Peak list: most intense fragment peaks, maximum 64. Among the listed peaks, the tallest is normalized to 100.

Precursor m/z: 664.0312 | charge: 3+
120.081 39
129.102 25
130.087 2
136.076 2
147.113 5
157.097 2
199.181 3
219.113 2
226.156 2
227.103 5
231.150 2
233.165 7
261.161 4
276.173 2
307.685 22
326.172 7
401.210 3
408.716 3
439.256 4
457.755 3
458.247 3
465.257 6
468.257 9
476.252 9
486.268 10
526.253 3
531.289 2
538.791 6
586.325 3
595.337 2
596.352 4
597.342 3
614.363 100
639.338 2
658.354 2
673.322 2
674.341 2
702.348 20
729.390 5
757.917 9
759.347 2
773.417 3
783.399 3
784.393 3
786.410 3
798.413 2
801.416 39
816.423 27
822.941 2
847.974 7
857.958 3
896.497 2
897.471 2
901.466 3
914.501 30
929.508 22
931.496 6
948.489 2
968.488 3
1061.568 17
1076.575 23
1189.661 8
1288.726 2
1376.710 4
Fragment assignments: 147.113: y1 +K, 614.363: y5, 307.685: y5++, 729.390: y6 +D, 816.423: y7 +S, 408.716: y7++, 929.508: y8 +L, 465.257: y8++, 1076.575: y9 +F, 538.791: y9++, 1189.661: y10 +L, 595.337: y10++, 1288.726: y11 +V, 757.917: y13++ +PE, 857.958: y15++ +AE, 931.496: y16++ +F, 276.173: b2 +KF, 476.252: b4 +AE, 702.348: b6 +PE, 801.416: b7 +V, 401.210: b7++, 914.501: b8 +L, 457.755: b8++, 1061.568: b9 +F, 531.289: b9++, 1376.710: b12 +LSD, 129.102: y1-H2O, 130.087: y1-NH3, 596.352: y5-H2O, 597.342: y5-NH3, 798.413: y7-H2O, 586.325: y10-H2O++, 783.399: b7-H2O, 784.393: b7-NH3, 896.497: b8-H2O, 897.471: b8-NH3, 773.417: a7, 658.354: parent-NH3+++, 219.113: int FA, 227.103: int EP, 233.165: int LF-CO, 261.161: int LF, 326.172: int PEV, 439.256: int PEVL, 468.257: int DPRV, 120.081: immonium F
Rank 1: KFAEPEVLFLSDPRVDK
Probability: 99%
Molecular formula: C92H144N22O27
Protein: Small ribosomal subunit protein uS2 (rps2, Q6LZG2)
Position in protein: 109-125
Organism: Methanococcus maripaludis
Residues the ladder does not order: A3-E4, P5-E6, P13-D16

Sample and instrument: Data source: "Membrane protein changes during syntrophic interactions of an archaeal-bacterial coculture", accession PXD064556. Organisms in this study: Nitratidesulfovibrio vulgaris str. Hildenborough and Methanococcus maripaludis S2. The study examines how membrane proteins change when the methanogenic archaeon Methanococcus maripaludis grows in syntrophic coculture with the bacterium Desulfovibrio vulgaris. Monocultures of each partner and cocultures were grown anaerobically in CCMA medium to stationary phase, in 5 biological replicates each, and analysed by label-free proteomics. Sample conditions: treatment: monoculture; material: whole cells; medium: CCMA medium, anaerobic, 37 °C; time: stationary phase. Digestion of the proteins employed trypsin. Setup: Orbitrap Exploris 480, HCD.